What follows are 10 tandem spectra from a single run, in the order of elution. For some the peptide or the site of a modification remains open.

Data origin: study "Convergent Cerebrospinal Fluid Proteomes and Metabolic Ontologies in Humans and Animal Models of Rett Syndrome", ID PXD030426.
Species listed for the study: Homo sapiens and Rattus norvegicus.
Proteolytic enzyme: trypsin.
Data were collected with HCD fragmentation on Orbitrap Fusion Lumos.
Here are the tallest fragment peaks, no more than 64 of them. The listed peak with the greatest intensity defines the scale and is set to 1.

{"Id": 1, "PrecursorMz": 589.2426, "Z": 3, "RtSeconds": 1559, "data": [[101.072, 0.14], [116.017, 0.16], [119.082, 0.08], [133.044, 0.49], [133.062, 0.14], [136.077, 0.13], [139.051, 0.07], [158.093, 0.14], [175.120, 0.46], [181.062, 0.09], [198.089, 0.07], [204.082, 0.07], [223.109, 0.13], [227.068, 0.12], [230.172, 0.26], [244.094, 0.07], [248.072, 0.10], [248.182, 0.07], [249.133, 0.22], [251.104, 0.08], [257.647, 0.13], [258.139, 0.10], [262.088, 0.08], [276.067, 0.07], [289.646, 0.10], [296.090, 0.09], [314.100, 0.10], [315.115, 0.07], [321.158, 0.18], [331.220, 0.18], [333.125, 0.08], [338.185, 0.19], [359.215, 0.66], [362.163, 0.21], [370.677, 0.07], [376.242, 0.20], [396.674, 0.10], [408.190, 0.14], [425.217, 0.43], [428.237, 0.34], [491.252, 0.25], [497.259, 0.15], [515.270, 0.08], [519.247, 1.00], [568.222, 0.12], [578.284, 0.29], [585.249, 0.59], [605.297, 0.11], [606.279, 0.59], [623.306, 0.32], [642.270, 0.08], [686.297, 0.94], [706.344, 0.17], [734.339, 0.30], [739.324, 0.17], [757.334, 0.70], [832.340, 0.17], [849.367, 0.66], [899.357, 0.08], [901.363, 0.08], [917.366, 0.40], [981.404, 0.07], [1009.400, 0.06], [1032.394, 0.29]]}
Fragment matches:
- imm(Q), 101.072
- imm(C(cam)), 133.044
- imm(Y), 136.077
- y1-NH3, 158.093
- y1, 175.120
- SY-CO internal, 223.109
- intact tag, 230.172
- QD internal, 244.094
- C[Carbamidomethyl]S internal, 248.072
- SY internal, 251.104
- TC[Carbamidomethyl] internal, 262.088
- DC[Carbamidomethyl] internal, 276.067
- C[Carbamidomethyl]AT-H2O internal, 315.115
- y2-NH3, 321.158
- a1, 331.220
- C[Carbamidomethyl]AT internal, 333.125
- y2, 338.185
- b1, 359.215
- y3-NH3, 408.190
- y3, 425.217
- a2, 491.252
- b2, 519.247
- y4-NH3, 568.222
- a3, 578.284
- y4, 585.249
- b3, 606.279
- y5, 686.297
- a4, 706.344
- b4, 734.339
- y6-H2O, 739.324
- y6, 757.334
- b5-NH3, 832.340
- b5, 849.367
- y7-H2O, 899.357
- y7, 917.366
- a6, 981.404
- b6, 1009.400
- y8, 1032.394
ID: [TMT6plex]-EC[Carbamidomethyl]SQDC[Carbamidomethyl]ATC[Carbamidomethyl]SYR
Confidence in the match: very strong
Chemical formula: C65[13C]4H109N20[15N]O27S3; Error: -0.5 ppm; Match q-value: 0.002; Source protein: Proenkephalin-A (PENK, P01210)

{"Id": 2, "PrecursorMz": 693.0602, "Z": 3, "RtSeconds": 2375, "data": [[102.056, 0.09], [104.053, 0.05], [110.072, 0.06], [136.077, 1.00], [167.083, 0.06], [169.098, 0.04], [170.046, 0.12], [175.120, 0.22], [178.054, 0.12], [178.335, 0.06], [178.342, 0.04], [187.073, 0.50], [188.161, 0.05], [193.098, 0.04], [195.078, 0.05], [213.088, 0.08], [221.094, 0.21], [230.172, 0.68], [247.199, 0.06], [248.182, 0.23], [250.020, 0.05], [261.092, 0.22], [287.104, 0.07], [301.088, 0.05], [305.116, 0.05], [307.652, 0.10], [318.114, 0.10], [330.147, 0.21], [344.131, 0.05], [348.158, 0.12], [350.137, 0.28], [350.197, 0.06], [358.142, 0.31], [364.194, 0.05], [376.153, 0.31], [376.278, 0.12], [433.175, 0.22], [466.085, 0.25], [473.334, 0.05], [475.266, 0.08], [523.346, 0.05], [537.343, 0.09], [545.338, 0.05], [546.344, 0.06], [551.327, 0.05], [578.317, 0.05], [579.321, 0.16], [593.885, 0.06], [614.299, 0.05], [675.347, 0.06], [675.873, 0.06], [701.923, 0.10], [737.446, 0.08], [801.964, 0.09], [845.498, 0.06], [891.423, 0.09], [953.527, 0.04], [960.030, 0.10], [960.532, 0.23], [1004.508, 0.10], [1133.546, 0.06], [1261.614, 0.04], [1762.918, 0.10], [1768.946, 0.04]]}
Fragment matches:
- imm(E), 102.056
- y1, 175.120
- intact tag, 230.172
- y4, 475.266
- b5++, 537.343
- b6++, 593.885
- y6, 675.347
- b8++, 701.923
- b9++, 737.446
- b10++, 801.964
- y8, 891.423
- y9, 1004.508
- y10, 1133.546
- y11, 1261.614
ID: TK[TMT6plex]K[TMT6plex]QELSEAEQATR
Confidence in the match: strong
Chemical formula: C82[13C]8H155N23[15N]2O30; Error: +0.3 ppm; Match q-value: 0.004; Source protein: Complement C3 (C3, P01024)

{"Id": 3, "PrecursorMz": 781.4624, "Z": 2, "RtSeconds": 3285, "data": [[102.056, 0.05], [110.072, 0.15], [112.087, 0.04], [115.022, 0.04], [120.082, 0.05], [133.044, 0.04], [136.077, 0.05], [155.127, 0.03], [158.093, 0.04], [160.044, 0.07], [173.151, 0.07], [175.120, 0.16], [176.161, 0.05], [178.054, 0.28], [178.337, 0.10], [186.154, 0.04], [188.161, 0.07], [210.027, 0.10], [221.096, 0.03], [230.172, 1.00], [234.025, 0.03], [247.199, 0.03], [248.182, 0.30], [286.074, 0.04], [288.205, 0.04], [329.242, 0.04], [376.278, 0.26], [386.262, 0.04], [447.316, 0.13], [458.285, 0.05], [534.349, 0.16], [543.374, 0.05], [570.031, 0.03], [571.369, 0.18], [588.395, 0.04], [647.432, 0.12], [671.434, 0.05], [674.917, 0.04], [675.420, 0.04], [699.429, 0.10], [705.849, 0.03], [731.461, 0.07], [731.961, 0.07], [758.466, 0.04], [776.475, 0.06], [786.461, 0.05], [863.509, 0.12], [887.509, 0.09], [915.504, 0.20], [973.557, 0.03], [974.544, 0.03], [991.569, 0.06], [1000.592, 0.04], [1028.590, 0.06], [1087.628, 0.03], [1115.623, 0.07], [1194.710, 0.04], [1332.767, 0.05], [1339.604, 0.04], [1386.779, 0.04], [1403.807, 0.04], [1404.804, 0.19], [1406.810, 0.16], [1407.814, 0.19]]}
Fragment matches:
- imm(E), 102.056
- intact tag, 230.172
- y1, 376.278
- y2, 447.316
- y3, 534.349
- a2, 543.374
- b2, 571.369
- y4, 647.432
- a3, 671.434
- b3, 699.429
- y5-H2O, 758.466
- y5, 776.475
- b4, 786.461
- y6, 863.509
- a5, 887.509
- b5, 915.504
- y7-H2O, 973.557
- y7-NH3, 974.544
- y7, 991.569
- a6, 1000.592
- b6, 1028.590
- a7, 1087.628
- b7, 1115.623
ID: [TMT6plex]-IK[Succinyl]QSELSAK[TMT6plex]
Confidence in the match: strong
Chemical formula: C63[13C]8H122N14[15N]2O22; Error: -1.7 ppm; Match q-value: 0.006; Source protein: Apolipoprotein C-I (APOC1, P02654)

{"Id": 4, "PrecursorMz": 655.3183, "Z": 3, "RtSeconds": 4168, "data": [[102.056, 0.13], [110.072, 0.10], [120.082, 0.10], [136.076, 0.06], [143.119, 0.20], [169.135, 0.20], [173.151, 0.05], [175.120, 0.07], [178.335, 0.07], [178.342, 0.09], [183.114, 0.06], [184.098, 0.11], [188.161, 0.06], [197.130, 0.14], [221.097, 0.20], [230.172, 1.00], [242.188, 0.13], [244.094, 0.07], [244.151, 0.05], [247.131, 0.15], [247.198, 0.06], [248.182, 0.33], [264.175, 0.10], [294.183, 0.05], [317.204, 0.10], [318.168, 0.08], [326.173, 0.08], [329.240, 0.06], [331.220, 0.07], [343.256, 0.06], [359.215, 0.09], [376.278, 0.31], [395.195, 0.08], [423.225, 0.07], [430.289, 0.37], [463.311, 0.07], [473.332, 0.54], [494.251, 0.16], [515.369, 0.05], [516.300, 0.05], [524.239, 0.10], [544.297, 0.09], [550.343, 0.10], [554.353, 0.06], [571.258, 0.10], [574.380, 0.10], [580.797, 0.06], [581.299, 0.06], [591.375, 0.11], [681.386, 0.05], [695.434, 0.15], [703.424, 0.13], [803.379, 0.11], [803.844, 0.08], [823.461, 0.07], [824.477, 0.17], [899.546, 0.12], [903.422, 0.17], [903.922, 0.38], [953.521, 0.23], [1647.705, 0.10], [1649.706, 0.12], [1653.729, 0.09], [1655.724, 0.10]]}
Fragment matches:
- imm(E), 102.056
- intact tag, 230.172
- a1, 331.220
- b1, 359.215
- y1, 376.278
- y2, 463.311
- a3, 516.300
- b3, 544.297
- y3, 550.343
- y9++, 580.797
- y9++ M+1, 581.299
- y4, 681.386
- y13++, 803.379
- y6, 823.461
ID: [TMT6plex]-EGQMESVEAAMSSK[TMT6plex] with a sodium ion in place of a proton (+21.982 Da) (unlocalised)
Confidence in the match: weak

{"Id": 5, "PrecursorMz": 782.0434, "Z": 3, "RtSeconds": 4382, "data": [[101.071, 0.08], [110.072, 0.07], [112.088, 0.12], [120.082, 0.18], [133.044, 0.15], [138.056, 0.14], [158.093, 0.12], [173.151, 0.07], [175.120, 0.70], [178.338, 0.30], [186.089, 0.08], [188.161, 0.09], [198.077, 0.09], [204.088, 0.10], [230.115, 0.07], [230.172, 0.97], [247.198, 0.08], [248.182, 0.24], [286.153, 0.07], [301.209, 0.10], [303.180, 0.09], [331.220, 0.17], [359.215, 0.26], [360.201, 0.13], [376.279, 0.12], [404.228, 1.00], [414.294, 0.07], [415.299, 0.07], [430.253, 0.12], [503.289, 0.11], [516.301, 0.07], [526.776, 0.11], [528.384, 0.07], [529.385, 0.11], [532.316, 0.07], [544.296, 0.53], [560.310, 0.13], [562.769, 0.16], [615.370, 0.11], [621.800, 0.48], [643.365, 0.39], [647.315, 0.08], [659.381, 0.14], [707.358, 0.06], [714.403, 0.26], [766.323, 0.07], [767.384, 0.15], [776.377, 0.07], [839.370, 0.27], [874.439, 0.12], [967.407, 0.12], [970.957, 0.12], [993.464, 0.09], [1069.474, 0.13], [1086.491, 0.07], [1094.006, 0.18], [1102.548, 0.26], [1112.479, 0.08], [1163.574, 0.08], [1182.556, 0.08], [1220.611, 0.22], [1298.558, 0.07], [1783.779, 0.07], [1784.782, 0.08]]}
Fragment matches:
- imm(Q), 101.071
- imm(R-NH3), 112.088
- imm(F), 120.082
- imm(C(cam)), 133.044
- y1-NH3, 158.093
- y1, 175.120
- AN internal, 186.089
- TQ internal, 230.115
- intact tag, 230.172
- y2-NH3, 286.153
- y2, 303.180
- a1, 331.220
- b1, 359.215
- y3, 404.228
- b2, 430.253
- a3, 516.301
- b3, 544.296
- a4, 615.370
- b4, 643.365
- y6, 647.315
- b5, 714.403
- prec-NH3+++, 776.377
- b6, 874.439
- y18++, 993.464
- y11, 1220.611
ID: [TMT6plex]-EANVAC[Carbamidomethyl]LDLGFQQGADTQR plus a sodium ion in place of a proton (+21.982 Da), site not determined
Confidence in the match: strong
Source protein: Complement factor I (CFI, P05156)

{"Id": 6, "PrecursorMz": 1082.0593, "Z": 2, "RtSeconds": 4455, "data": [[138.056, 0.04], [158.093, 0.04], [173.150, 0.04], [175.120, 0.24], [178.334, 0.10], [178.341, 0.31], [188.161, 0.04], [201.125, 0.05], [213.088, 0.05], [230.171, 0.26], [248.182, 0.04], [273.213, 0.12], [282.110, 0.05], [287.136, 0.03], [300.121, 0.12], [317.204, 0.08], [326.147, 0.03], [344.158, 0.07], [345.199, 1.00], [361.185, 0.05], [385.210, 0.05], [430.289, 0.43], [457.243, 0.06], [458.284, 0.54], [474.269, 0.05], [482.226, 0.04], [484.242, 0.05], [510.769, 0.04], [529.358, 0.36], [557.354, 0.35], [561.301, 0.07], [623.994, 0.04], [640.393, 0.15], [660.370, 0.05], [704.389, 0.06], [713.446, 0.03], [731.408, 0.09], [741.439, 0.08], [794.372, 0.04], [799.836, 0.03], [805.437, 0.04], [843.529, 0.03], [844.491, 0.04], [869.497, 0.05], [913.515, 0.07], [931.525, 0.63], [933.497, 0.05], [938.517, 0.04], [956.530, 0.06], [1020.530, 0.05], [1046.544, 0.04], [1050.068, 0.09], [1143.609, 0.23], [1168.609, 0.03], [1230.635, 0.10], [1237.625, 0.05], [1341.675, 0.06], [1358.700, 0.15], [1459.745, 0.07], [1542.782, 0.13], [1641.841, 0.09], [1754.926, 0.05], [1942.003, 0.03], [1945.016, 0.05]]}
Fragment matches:
- y1-NH3, 158.093
- y1, 175.120
- SL internal, 201.125
- PD internal, 213.088
- intact tag, 230.171
- SPD-H2O internal, 282.110
- y2-NH3, 287.136
- SPD internal, 300.121
- a1, 317.204
- y3-NH3, 344.158
- b1, 345.199
- y3, 361.185
- a2, 430.289
- y4-NH3, 457.243
- b2, 458.284
- y4, 474.269
- PDSLA internal, 484.242
- a3, 529.358
- b3, 557.354
- y5, 561.301
- b4-CH4SO, 640.393
- y6, 660.370
- b4, 704.389
- y7, 731.408
- b5-CH4SO, 741.439
- b5, 805.437
- y8, 844.491
- b6-CH4SO, 869.497
- y9-H2O, 913.515
- y9, 931.525
- b6, 933.497
- b7-CH4SO, 956.530
- b7, 1020.530
- y10, 1046.544
- prec-CH4SO++, 1050.068
- y11, 1143.609
- b9-CH4SO, 1168.609
- y12, 1230.635
- y13-NH3, 1341.675
- y13, 1358.700
- y14, 1459.745
- y15-CH4SO, 1542.782
- y17-CH4SO, 1754.926
ID: [TMT6plex]-DIVM[Oxidation]TQSPDSLAVSLGER
Confidence in the match: very strong
Chemical formula: C88[13C]4H156N23[15N]O33S; Error: -2.4 ppm; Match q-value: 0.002; Source protein: Immunoglobulin kappa variable 4-1 (IGKV4-1, P06312)

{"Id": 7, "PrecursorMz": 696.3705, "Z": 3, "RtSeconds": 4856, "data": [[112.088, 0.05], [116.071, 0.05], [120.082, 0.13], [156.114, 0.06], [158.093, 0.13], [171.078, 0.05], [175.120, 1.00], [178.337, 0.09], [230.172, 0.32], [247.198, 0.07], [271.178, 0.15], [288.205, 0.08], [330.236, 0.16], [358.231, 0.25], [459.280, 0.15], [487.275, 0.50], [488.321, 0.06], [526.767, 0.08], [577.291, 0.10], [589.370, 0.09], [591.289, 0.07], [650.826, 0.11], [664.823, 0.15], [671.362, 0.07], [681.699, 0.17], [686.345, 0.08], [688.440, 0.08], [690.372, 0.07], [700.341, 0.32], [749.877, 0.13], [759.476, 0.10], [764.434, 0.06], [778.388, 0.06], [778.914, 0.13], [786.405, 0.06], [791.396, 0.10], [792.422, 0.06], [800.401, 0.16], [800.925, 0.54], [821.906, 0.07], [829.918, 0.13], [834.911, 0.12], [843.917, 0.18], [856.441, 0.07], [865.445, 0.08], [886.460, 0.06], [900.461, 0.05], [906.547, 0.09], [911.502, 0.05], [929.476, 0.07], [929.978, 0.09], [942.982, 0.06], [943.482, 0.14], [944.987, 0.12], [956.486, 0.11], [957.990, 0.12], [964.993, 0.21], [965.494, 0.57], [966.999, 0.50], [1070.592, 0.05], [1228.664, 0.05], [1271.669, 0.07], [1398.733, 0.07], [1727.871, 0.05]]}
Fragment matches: none made
ID: no confident match

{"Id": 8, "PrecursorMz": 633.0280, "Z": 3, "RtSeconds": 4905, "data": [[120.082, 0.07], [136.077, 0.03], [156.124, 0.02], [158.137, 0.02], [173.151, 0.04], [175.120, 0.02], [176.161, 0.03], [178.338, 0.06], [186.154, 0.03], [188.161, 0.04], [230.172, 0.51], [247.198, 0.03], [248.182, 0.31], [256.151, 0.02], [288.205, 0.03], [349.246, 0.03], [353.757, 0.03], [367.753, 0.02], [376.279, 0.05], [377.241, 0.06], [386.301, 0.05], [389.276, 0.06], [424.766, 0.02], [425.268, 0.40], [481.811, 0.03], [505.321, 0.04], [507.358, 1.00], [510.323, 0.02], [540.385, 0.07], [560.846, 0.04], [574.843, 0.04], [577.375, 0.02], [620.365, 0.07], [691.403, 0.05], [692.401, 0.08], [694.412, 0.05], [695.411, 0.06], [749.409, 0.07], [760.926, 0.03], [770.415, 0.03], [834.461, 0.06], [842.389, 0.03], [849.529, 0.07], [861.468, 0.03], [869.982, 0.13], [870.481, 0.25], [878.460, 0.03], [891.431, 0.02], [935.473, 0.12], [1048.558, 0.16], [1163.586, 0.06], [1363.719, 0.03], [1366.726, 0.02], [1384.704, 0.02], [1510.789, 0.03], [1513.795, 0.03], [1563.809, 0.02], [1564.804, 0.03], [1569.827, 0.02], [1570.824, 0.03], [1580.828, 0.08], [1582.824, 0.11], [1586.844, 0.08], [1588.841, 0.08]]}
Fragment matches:
- imm(F), 120.082
- intact tag, 230.172
- a1, 349.246
- b2++, 367.753
- y1, 376.279
- b1, 377.241
- b3++, 425.268
- b4++, 481.811
- b5++, 510.323
- b6++, 574.843
- y3, 620.365
- y4, 749.409
- y9++, 760.926
- b3, 849.529
- y5, 878.460
- y6, 935.473
- y7, 1048.558
- y8, 1163.586
ID: [TMT6plex]-FK[TMT6plex]DLGEEN[Ammonia-loss]FK[TMT6plex]
Confidence in the match: moderate

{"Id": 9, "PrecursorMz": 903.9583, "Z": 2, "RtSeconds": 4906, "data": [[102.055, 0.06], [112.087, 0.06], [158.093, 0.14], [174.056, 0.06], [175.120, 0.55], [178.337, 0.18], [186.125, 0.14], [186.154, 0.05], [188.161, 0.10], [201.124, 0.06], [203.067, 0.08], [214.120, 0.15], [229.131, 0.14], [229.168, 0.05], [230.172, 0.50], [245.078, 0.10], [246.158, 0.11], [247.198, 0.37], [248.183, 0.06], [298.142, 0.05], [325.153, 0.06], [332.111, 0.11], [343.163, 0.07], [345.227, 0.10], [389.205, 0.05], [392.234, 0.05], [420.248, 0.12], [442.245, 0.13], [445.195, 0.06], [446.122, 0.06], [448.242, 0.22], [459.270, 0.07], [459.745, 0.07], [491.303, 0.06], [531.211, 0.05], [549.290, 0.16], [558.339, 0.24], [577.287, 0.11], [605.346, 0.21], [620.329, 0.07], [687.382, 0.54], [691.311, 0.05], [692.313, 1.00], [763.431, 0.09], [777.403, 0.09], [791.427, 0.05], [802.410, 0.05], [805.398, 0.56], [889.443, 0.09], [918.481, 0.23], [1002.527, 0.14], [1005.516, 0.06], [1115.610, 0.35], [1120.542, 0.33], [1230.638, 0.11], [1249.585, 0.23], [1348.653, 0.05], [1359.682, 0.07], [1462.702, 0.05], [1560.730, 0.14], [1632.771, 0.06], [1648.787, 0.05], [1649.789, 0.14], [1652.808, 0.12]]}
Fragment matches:
- imm(E), 102.055
- imm(R-NH3), 112.087
- y1-NH3, 158.093
- y1, 175.120
- VN-CO internal, 186.125
- LS internal, 201.124
- SD internal, 203.067
- VN internal, 214.120
- y2-NH3, 229.131
- intact tag, 230.172
- ED internal, 245.078
- y2, 246.158
- EVN-H2O internal, 325.153
- SDE internal, 332.111
- EVN internal, 343.163
- y3, 345.227
- a1, 420.248
- y4-NH3, 442.245
- LSDE internal, 445.195
- b1, 448.242
- y4, 459.270
- a2, 549.290
- y5, 558.339
- b2, 577.287
- y6, 687.382
- b3, 692.313
- a4, 777.403
- y7, 802.410
- b4, 805.398
- y8, 889.443
- b5, 918.481
- y9, 1002.527
- b6, 1005.516
- y10, 1115.610
- b7, 1120.542
- y11, 1230.638
- b8, 1249.585
- b9, 1348.653
- y12, 1359.682
- b10, 1462.702
ID: [TMT6plex]-W[Dioxidation]EDILSDEVNVAR
Confidence in the match: strong
Chemical formula: C75[13C]4H124N19[15N]O28; Error: +1.2 ppm; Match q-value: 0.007; Source protein: Cartilage acidic protein 1 (CRTAC1, Q9NQ79)

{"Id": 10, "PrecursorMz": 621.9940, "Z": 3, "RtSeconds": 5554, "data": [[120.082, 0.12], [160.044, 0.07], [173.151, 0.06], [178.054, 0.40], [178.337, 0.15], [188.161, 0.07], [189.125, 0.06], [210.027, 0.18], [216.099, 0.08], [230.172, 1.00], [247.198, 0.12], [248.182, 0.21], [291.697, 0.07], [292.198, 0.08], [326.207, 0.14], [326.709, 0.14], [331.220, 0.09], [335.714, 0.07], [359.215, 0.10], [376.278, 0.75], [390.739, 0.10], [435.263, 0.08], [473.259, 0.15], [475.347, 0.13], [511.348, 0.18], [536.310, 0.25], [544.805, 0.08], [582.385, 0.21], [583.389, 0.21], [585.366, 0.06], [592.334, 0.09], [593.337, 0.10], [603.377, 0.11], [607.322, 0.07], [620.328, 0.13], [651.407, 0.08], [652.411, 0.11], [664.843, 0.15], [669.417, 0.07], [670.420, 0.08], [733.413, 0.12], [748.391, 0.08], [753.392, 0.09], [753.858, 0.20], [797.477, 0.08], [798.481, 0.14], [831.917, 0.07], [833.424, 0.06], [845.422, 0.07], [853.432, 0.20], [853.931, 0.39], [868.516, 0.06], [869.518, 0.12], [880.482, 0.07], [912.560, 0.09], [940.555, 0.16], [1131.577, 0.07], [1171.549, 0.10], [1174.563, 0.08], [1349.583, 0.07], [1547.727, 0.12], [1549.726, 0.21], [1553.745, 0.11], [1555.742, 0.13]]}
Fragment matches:
- imm(F), 120.082
- intact tag, 230.172
- a1, 331.220
- b1, 359.215
- y1, 376.278
- b2, 473.259
- y2, 536.310
- a3, 592.334
- b3, 620.328
- b4, 733.413
- y10++, 753.392
- b5, 880.482
- y7, 1131.577
ID: [TMT6plex]-ENFLFLTPDC[Carbamidomethyl]K[TMT6plex], carrying a sodium ion in place of a proton (+21.982 Da) at an undetermined site
Confidence in the match: strong
Source protein: Kininogen-1 (KNG1, P01042)